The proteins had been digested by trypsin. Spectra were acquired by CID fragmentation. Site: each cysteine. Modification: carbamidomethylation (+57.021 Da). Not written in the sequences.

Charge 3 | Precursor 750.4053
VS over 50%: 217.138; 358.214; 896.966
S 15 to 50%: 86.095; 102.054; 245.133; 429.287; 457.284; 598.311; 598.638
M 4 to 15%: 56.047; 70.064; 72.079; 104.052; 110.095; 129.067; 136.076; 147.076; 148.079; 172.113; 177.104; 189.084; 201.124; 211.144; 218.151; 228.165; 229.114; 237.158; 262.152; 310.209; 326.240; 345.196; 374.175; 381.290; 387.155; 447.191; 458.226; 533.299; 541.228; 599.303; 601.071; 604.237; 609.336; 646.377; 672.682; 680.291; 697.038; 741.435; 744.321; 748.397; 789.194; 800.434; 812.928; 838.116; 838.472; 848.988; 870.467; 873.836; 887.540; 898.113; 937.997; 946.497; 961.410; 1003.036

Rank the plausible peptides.
MILVPAEGGEDHLQILSALSR
Reliability: secure

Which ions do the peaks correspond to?
70.064 -> imm(P) | 72.079 -> imm(V) | 86.095 -> imm(L/I) | 102.054 -> imm(E) | 104.052 -> imm(M) | 201.124 -> internal LS | 217.138 -> a2 | 245.133 -> b2 | 262.152 -> y2 | 358.214 -> b3 | 429.287 -> a4 | 457.284 -> b4 | 533.299 -> y5 | 541.228 -> internal PAEGGE | 646.377 -> y6 | 748.397 -> y14 2+ | 812.928 -> y15 2+ | 887.540 -> y8 | 896.966 -> y17 2+ | 937.997 -> b18 2+ | 946.497 -> y18 2+ | 1003.036 -> y19 2+

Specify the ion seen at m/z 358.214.
m/z 358.214 = b3; the first 3 residues (MIL), charge 1+.

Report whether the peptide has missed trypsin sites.
Zero missed sites.

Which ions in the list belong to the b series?
b2, b3, b4 and b18.

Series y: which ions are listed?
y2, y5, y6, y8, y14, y15, y17, y18 and y19.